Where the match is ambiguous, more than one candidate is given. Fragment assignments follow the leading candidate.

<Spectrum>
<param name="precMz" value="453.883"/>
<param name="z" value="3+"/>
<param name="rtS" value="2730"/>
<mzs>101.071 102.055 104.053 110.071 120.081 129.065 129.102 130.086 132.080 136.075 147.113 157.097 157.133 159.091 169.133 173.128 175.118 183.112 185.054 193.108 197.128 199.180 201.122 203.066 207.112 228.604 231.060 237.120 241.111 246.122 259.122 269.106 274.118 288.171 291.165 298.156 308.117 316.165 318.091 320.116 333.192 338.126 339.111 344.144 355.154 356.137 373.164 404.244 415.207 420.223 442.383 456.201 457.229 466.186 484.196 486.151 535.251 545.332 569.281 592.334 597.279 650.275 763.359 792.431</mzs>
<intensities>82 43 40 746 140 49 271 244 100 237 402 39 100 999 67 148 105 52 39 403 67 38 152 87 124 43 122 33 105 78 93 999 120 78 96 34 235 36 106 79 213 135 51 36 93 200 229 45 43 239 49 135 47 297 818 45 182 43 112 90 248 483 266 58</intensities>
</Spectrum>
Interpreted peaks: 147.113 y1; 333.192 y2; 420.223 y3; 535.251 y4; 650.275 y5; 763.359 y6; 269.106 b2; 356.137 b3; 484.196 b4; 597.279 b5; 129.102 y1-18; 130.086 y1-17; 316.165 y2-17; 259.122 y4-18(2+); 338.126 b3-18; 466.186 b4-18; 241.111 a2; 456.201 a4; 569.281 a5; 185.054 internal DS-18; 203.066 internal DS; 231.060 internal DD; 246.122 internal SW-28; 274.118 internal SW; 318.091 internal DDS; 344.144 internal LDD; 457.229 internal ILDD; 101.071 Imm-Q; 104.053 Imm-M; 110.071 Imm-H; 159.091 Imm-W
Top candidate: HMSQILDDSWK (99%)
Modifications: none; Calculated monoisotopic mass: 1358.6289 Da; Intensity explained: 71%; Cleavages seen: 9 of 10; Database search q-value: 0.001; Measured neutral mass: 1358.627 Da; Residues the ladder does not order: H1-M2

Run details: Recorded for this sample: material: cell pellet. For digestion, trypsin was used. Note that the instrument was Q Exactive.